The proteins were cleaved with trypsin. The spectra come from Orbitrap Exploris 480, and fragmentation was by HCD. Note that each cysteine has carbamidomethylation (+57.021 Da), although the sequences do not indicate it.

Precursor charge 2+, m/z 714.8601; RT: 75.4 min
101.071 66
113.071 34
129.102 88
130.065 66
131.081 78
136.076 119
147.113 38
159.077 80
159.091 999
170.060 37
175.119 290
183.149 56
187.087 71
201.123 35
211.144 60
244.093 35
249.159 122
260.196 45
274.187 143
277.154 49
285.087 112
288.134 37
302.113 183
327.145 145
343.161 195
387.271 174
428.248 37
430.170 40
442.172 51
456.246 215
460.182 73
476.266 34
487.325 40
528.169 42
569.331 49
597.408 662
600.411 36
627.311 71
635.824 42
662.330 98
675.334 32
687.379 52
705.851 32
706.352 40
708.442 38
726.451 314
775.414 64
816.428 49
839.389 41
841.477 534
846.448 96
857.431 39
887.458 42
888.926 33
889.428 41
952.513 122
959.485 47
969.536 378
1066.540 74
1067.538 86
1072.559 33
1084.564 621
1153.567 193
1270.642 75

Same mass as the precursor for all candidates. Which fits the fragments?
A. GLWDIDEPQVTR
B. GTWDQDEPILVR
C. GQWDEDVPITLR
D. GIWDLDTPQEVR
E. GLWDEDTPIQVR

B
b and y ions matched: 2 for A, 12 for B, 1 for C, 2 for D and 2 for E.

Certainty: 0.99
Fragment annotation:
ion	m/z
y1	175.119
y2	274.187
y3	387.271
y5	597.408
y6	726.451
y7	841.477
y8	969.536
y9	1084.564
y10	1270.642
y10^2+	635.824
b2	159.077
b4	460.182
y6-H2O	708.442
y8-NH3	952.513
y8-H2O^2+	476.266
y9-NH3	1067.538
y10-NH3^2+	627.311
b3-H2O	327.145
b4-H2O	442.172
a2	131.081
p-H2O^2+	705.851
p-NH3^2+	706.352
int(PI-CO)	183.149
int(PI)	211.144
int(DQ)	244.093
int(TW)	288.134
int(WD)	302.113
int(WDQ)	430.170
imm(Q)	101.071
imm(W)	159.091